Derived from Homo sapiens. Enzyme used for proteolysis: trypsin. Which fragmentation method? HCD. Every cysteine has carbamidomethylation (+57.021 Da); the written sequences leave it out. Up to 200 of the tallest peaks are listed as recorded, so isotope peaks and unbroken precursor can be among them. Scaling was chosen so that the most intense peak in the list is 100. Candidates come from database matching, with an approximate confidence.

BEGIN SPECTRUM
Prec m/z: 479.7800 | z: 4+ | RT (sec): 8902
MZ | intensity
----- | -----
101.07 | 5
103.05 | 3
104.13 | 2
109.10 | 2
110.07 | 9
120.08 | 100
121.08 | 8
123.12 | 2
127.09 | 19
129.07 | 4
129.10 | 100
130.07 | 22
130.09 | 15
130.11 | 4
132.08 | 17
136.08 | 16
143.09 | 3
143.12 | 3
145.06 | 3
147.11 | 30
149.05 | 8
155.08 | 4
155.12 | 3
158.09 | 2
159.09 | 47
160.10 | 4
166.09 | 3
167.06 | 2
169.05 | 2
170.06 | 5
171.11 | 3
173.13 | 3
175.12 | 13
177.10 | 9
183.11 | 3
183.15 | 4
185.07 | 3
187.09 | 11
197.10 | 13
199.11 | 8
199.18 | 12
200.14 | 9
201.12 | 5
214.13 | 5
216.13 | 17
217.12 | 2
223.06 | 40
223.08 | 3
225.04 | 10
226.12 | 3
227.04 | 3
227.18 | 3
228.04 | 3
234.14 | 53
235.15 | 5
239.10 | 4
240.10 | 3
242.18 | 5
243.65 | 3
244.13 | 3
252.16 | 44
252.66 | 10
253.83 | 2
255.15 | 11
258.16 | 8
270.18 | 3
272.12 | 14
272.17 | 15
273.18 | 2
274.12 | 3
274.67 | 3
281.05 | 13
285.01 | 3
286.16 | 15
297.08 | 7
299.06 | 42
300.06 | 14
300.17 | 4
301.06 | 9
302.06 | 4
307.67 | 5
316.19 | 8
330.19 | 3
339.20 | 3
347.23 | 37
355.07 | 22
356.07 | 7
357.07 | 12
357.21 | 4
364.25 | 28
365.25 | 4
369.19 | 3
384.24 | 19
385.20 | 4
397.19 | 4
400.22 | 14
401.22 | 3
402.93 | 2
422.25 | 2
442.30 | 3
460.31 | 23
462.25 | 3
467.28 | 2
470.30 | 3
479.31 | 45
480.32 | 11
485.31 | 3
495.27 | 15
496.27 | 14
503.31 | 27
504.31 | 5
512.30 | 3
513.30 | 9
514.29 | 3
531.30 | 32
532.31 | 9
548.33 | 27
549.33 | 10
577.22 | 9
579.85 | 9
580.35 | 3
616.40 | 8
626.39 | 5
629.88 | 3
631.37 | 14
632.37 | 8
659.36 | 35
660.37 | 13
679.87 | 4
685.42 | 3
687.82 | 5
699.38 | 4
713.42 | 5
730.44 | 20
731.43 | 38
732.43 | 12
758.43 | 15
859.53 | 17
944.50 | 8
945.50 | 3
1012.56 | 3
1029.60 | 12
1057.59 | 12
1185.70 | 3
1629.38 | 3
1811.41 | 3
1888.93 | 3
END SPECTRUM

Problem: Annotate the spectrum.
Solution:
m/z 101.07: imm Q
m/z 120.08: imm F
m/z 121.08: imm F iso1
m/z 129.10: y1-H2O
m/z 130.09: y1-NH3
m/z 130.11: y1-H2O iso1
m/z 143.12: int. LG-CO
m/z 147.11: y1
m/z 159.09: imm W
m/z 160.10: imm W iso1
m/z 171.11: int. LG
m/z 173.13: int. LS-CO
m/z 183.11: int. LS-H2O
m/z 197.10: b2-NH3
m/z 199.18: int. IL-CO
m/z 201.12: int. LS
m/z 214.13: b2
m/z 216.13: y2-H2O
m/z 217.12: y2-NH3
m/z 227.18: int. IL
m/z 234.14: y2
m/z 235.15: y2 iso1
m/z 242.18: int. LK
m/z 244.13: int. KN(deam)
m/z 258.16: int. VW-CO
m/z 270.18: int. GVI
m/z 272.12: int. N(deam)GV
m/z 272.17: int. WL-CO
m/z 273.18: int. WL-CO iso1
m/z 286.16: int. VW
m/z 300.17: int. WL
m/z 330.19: b6^2
m/z 347.23: y3
m/z 357.21: y7-H2O^2
m/z 384.24: b4
m/z 400.22: int. KN(deam)GV
m/z 401.22: int. KN(deam)GV iso1
m/z 442.30: y4-H2O
m/z 460.31: y4
m/z 503.31: a5
m/z 504.31: a5 iso1
m/z 531.30: b5
m/z 532.31: b5 iso1
m/z 579.85: y10^2
m/z 616.40: y6
m/z 631.37: a6
m/z 632.37: a6 iso1
m/z 659.36: b6
m/z 660.37: b6 iso1
m/z 713.42: y7-H2O
m/z 730.44: a7
m/z 731.43: y7
m/z 732.43: y7 iso1
m/z 758.43: b7
m/z 859.53: y8
m/z 944.50: b8
m/z 945.50: b8 iso1
m/z 1029.60: a9
m/z 1057.59: b9
m/z 1185.70: b10

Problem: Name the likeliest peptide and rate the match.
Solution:
1) GRLGFQVWLKN(deam)GVILSK [90%]

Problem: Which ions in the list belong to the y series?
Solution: y1, y2, y3, y4, y6, y7, y8 and y10.

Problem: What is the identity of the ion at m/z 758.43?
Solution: The ion observed at m/z 758.43 is b7. It represents the first 7 residues (GRLGFQV), charge 1+.